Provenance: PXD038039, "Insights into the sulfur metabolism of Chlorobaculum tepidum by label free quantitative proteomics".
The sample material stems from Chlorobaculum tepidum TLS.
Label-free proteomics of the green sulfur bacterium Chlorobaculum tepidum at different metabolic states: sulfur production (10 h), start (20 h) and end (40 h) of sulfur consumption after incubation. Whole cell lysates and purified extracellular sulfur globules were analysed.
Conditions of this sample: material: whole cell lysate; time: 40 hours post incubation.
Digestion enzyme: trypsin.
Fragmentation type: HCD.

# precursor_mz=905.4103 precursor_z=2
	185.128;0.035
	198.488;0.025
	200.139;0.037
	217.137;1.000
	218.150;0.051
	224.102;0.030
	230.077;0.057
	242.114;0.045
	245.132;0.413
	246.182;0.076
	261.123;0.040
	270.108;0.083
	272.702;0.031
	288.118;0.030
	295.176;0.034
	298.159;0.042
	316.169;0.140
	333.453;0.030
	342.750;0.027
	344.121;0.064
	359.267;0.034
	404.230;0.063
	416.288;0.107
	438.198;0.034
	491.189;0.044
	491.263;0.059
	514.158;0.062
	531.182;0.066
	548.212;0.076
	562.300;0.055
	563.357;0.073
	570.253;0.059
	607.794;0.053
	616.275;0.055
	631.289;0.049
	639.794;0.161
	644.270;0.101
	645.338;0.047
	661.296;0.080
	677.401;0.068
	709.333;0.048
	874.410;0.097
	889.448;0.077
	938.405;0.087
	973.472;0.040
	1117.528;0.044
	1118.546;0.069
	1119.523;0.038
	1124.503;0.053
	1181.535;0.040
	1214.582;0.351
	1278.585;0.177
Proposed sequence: MIATDPGSVNDM[+15.9949]ASWAK
Confidence in the match: confident, 99%
Lower-ranked matches: nothing close
Molecular formula: C76H120N20O27S2; Error: -0.7 ppm; Intensity explained: 71%; Bonds covered: 11 of 16; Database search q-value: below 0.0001; Protein match: UPF0033 domain-containing protein (CT0847, Q8KE43); Location: 39-55; Neutral mass: 1808.806 Da; Residues the ladder does not order: M1-I2, T4-D5, S8-V9, N10-D11, A16-K17
Annotation: 185.13 (internal IA), 200.14 (y2-H2O), 217.14 (a2), 218.15 (y2), 224.10 (internal PGS-H2O), 230.08 (internal ND), 242.11 (internal PGS), 245.13 (b2), 270.11 (internal DPG), 288.12 (internal ATD), 298.16 (b3-H2O), 316.17 (b3), 404.23 (y3), 491.26 (y4), 562.30 (y5), 570.25 (internal PGSVND), 607.79 (y12-CH4SO^2+), 639.79 (y12^2+), 645.34 (y6-CH4SO), 709.33 (y6), 874.41 (y8-CH4SO), 938.41 (y8), 973.47 (y9-CH4SO), 1117.53 (y11-CH4SO), 1124.50 (y10), 1181.54 (y11), 1214.58 (y12-CH4SO), 1278.59 (y12)